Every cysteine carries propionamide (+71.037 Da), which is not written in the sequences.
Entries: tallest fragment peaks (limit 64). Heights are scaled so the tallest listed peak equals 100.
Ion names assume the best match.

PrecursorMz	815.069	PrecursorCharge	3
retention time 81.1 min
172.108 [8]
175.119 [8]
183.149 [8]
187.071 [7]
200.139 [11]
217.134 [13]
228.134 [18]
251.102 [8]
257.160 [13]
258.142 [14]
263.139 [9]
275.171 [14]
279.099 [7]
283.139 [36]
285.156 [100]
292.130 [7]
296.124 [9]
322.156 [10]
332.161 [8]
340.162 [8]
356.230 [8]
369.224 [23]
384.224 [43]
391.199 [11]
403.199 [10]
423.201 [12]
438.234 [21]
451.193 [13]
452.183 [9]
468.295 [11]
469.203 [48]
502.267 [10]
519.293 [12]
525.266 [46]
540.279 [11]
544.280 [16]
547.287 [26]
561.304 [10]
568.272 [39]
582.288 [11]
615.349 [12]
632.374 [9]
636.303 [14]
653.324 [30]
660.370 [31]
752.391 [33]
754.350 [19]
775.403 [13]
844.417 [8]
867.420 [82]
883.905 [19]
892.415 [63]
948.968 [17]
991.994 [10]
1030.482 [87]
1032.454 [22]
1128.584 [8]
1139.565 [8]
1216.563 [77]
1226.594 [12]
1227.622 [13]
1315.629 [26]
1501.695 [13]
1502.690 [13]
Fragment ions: 187.071: internal GE; 200.139: internal VQ-CO; 228.134: internal VQ; 251.102: internal SY; 257.160: a3; 258.142: y2-NH3; 263.139: y4 2+; 275.171: y2; 279.099: internal YD; 283.139: internal PGQ; 285.156: b3; 292.130: internal YQ; 340.162: internal PGQG; 356.230: a4; 384.224: b4; 391.199: internal QVY; 438.234: y3; 469.203: internal PGQGE; 519.293: a5; 525.266: y4; 547.287: b5; 568.272: internal PGQGEV; 632.374: a6; 636.303: y5-NH3; 653.324: y5; 660.370: b6; 752.391: y6; 867.420: y7; 883.905: y15-NH3 2+; 892.415: y15 2+; 948.968: y16 2+; 1030.482: y8; 1216.563: y9; 1315.629: y10; 1501.695: y12; 1502.690: y12 isotope
Ranked matches: {"GVQVYLPGQGEVWYDVQSYQK": "99%"}
Mods: none
Chemical formula: C113H163N27O34
Matched intensity: 76%
Backbone bonds with an ion: 14 of 20
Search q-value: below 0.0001
Neutral mass: 2442.185 Da
Residues the ladder does not order: G1-Q3, P7-Q9, G10-E11, Q20-K21
Likely also present: ESPFSTSASPLLSGSQHFDVPPR (3+), giving 175.119: y1; 369.224: y3; 468.295: y4; 1139.565: y10; 1226.594: y11

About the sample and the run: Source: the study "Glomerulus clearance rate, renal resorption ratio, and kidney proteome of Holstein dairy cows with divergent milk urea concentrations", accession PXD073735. In terms of species, the sample is from Bos taurus. Recorded for this sample: strain: German Holstein; material: kidney cortex and medulla; medium: total mixed ration, 15% crude protein. Protein cleavage by trypsin. Data were collected on Q Exactive HF.